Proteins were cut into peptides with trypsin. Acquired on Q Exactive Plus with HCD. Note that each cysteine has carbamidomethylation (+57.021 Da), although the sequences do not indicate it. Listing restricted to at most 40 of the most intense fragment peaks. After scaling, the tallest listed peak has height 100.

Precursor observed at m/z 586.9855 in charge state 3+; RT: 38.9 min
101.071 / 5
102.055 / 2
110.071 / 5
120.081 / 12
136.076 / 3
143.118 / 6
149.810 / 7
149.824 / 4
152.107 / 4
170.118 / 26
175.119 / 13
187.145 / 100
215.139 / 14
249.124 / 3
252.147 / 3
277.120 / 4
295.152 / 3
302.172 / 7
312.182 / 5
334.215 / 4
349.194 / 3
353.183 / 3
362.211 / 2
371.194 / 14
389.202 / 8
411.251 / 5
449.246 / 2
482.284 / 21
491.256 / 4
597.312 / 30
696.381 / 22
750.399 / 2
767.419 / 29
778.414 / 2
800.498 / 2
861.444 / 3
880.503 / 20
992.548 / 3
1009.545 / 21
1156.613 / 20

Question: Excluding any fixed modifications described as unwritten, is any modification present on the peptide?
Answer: Yes, this peptide has hydroxyisobutyrylation on K5.

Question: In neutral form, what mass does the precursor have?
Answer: It is 1757.935 Da, since (m/z − 1.00728) × 3 gives that value.

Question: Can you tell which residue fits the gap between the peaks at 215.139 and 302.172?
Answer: The interval measures 87.033 and matches serine (S), residue mass 87.032.

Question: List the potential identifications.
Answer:
  TLSSK(+86.04)FELAVDAVHR	90%

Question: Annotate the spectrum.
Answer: 175.12 (y1), 312.18 (y2), 411.25 (y3), 482.28 (y4), 597.31 (y5), 696.38 (y6), 767.42 (y7), 880.50 (y8), 1009.55 (y9), 1156.61 (y10), 215.14 (b2), 302.17 (b3), 389.20 (b4), 750.40 (b6), 295.15 (y2-NH3), 371.19 (b4-H2O), 861.44 (b7-H2O), 187.15 (a2), 249.12 (int FE-CO), 277.12 (int FE), 334.22 (int K(+86.04)F-CO), 362.21 (int K(+86.04)F), 102.06 (imm E), 110.07 (imm H), 120.08 (imm F)

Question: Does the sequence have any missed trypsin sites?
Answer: Count: 0.

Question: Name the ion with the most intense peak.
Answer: Peak at m/z 187.145, assigned a2: the first 2 residues (TL), charge 1+, minus CO.